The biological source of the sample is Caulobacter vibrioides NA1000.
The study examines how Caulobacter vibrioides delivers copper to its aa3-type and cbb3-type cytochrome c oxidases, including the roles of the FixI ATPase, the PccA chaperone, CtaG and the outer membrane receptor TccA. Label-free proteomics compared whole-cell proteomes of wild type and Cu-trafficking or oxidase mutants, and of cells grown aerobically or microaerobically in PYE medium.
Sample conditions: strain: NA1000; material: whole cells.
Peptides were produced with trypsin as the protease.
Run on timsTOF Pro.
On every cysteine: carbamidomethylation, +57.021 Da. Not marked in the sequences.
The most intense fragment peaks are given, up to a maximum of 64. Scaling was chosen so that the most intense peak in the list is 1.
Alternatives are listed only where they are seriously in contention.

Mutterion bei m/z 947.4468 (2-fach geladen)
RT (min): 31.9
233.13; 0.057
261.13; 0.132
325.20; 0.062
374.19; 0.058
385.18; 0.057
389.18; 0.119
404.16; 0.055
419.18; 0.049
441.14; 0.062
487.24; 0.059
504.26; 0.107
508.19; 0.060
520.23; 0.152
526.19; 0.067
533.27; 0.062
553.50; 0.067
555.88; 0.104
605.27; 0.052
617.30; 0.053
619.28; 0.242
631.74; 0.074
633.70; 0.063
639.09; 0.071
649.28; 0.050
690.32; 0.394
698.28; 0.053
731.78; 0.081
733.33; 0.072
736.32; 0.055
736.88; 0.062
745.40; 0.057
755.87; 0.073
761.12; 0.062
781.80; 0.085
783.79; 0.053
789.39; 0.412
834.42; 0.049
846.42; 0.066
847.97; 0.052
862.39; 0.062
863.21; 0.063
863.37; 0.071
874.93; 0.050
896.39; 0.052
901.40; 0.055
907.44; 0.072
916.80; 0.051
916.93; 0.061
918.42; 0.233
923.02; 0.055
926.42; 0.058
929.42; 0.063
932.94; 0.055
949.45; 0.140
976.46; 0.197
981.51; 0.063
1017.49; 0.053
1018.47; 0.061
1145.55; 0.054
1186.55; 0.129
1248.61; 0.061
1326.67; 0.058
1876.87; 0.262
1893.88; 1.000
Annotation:
y6	619.28
y7	690.32
y8	789.39
y9	918.42
y11	1145.55
b2	261.13
b3	389.18
b4	520.23
b7	863.37
b8	976.46
y9-NH3	901.40
b10-H2O	1186.55
a2	233.13
precursor	1893.88
Plausible peptides:
  M(ox)IQMQTNLEVADNSGAR - 0.99
Elemental formula: C75H128N24O29S2 | Error: +3.7 ppm | Matched intensity: 49% | Source protein: Large ribosomal subunit protein uL14 (rplN, B8H4E4) | Protein positions: 1-17 | Observed mass: 1892.879 Da | Residues the ladder does not order: M1-I2, Q5-T6, D12-R17